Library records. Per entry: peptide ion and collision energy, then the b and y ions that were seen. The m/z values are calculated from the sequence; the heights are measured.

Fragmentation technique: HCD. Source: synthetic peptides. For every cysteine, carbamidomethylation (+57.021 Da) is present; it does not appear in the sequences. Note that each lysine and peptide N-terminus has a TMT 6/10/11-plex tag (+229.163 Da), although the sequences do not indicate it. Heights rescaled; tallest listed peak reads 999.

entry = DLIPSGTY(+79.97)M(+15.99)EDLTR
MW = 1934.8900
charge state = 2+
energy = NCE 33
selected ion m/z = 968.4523
175.119	80 = y1
276.167	30 = y2
345.197	290 = b1
389.251	240 = y3
458.281	569 = b2
504.278	60 = y4
571.365	999 = b3
633.320	20 = y5
668.418	20 = b4
683.273	20 = y11++
755.450	40 = b5
812.472	10 = b6
913.519	50 = b7
1156.549	10 = b8
1181.454	20 = y9
1268.486	20 = y10
1365.539	190 = y11
1478.623	20 = y12
1547.654	20 = b11
1591.707	10 = y13
$$$$

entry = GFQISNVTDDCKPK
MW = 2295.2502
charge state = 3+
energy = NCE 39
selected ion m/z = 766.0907
287.192	210 = b1
376.276	130 = y1
415.797	60 = y3++
434.260	280 = b2
473.328	999 = y2
495.812	619 = y4++
553.326	310 = y5++
562.319	629 = b3
610.839	50 = y6++
661.363	70 = y7++
675.403	240 = b4
710.897	30 = y8++
762.435	140 = b5
767.919	30 = y9++
811.435	80 = y10++
830.586	30 = y3
867.977	50 = y11++
876.478	260 = b6
912.472	70 = b12++
932.006	10 = y12++
975.546	110 = b7
990.617	70 = y4
1076.594	40 = b8
1105.644	40 = y5
1191.621	100 = b9
1220.671	40 = y6
1306.648	100 = b10
1321.719	60 = y7
1420.787	20 = y8
1621.862	30 = y10
$$$$

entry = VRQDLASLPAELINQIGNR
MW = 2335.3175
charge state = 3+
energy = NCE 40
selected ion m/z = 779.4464
175.119	190 = y1
243.174	40 = b2++
289.162	40 = y2
307.203	30 = b3++
329.239	70 = b1
346.183	180 = y3
364.716	999 = b4++
421.258	210 = b5++
456.777	320 = b6++
459.267	160 = y4
485.340	40 = b2
500.293	729 = b7++
556.835	290 = b8++
587.326	140 = y5
605.361	130 = b9++
612.838	20 = y11++
613.398	20 = b3
640.880	190 = b10++
701.369	549 = y6
705.401	350 = b11++
728.425	280 = b4
761.943	90 = b12++
814.453	480 = y7
818.485	20 = b13++
841.509	90 = b5
912.546	140 = b6
927.537	400 = y8
939.536	30 = b15++
999.578	420 = b7
1056.580	320 = y9
1081.610	20 = b18++
1112.662	260 = b8
1127.617	370 = y10
1224.670	929 = y11
1280.752	30 = b10
1337.754	40 = y12
1409.795	90 = b11
1424.786	30 = y13
1495.823	40 = y14
1522.879	10 = b12
1608.907	50 = y15
$$$$

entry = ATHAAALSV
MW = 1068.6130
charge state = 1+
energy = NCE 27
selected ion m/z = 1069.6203
301.207	60 = b1
402.255	100 = b2
539.314	340 = b3
610.351	549 = b4
668.373	90 = y7
681.388	619 = b5
752.425	919 = b6
769.420	100 = y8
865.509	999 = b7
952.541	390 = b8
$$$$

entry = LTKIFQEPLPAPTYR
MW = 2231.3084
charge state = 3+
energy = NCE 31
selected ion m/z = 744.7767
175.119	150 = y1
343.254	90 = b1
352.690	40 = y6++
401.284	110 = b3++
409.232	10 = y7++
457.758	30 = y8++
457.826	190 = b4++
531.360	300 = b5++
536.283	90 = y4
595.389	370 = b6++
607.320	30 = y5
659.910	999 = b7++
704.373	649 = y6
708.437	200 = b8++
764.979	539 = b9++
801.560	20 = b3
817.457	60 = y7
849.024	200 = b11++
895.014	30 = y13++
914.509	699 = y8
945.538	100 = y14++
948.074	30 = b13++
1029.606	70 = b14++
1043.552	130 = y9
1061.712	30 = b5
1171.611	110 = y10
1189.771	30 = b6
1528.950	30 = b9
$$$$

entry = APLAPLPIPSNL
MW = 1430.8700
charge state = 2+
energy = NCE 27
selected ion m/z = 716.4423
246.145	80 = y2
301.207	20 = b1
333.177	30 = y3
430.230	999 = y4
511.344	20 = b3
582.381	150 = b4
640.366	110 = y6
792.518	280 = b6
850.503	10 = y8
889.571	10 = b7
1002.655	539 = b8
$$$$

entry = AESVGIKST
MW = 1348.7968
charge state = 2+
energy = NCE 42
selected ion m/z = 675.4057
301.207	400 = b1
430.250	699 = b2
517.282	829 = b3
525.306	30 = y8++
564.355	460 = y3
572.361	270 = b7++
615.877	120 = b8++
616.350	500 = b4
673.372	999 = b5
677.440	120 = y4
734.461	480 = y5
786.456	420 = b6
833.529	120 = y6
920.561	180 = y7
1049.604	140 = y8
$$$$

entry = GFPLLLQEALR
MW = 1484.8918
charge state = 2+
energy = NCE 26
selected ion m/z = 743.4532
175.119	390 = y1
287.192	240 = b1
288.203	50 = y2
359.240	330 = y3
434.260	999 = b2
488.283	20 = y4
526.827	30 = y9++
600.361	90 = y10++
616.341	70 = y5
644.397	140 = b4
729.425	130 = y6
757.481	260 = b5
842.509	90 = y7
870.565	200 = b6
955.594	30 = y8
1052.646	869 = y9
1127.666	240 = b8
1198.703	120 = b9
1199.715	180 = y10
1311.787	170 = b10
$$$$

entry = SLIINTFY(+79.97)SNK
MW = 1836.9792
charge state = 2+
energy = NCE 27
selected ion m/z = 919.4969
317.202	340 = b1
376.276	330 = y1
430.286	649 = b2
490.319	120 = y2
543.370	999 = b3
577.351	200 = y3
656.454	709 = b4
770.497	270 = b5
820.380	170 = y4
967.449	180 = y5
1018.613	60 = b7
1068.496	200 = y6
1182.539	320 = y7
1261.643	40 = b8
1295.623	300 = y8
1408.708	120 = y9
1462.718	40 = b10
1521.792	40 = y10
$$$$

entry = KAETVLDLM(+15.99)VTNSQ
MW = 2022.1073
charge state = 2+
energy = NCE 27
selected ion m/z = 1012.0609
147.076	241 = y1
234.108	138 = y2
348.151	103 = y3
449.199	138 = y4
548.267	103 = y5
587.428	34 = b1
608.371	276 = b7++
664.913	207 = b8++
738.431	689 = b9++
787.508	69 = b3
787.965	655 = b10++
808.387	69 = y7
838.489	448 = b11++
895.510	344 = b12++
939.026	999 = b13++
987.624	138 = b5
1100.708	103 = b6
1215.735	241 = b7
1328.819	138 = b8
1475.854	103 = b9
1574.923	138 = b10
$$$$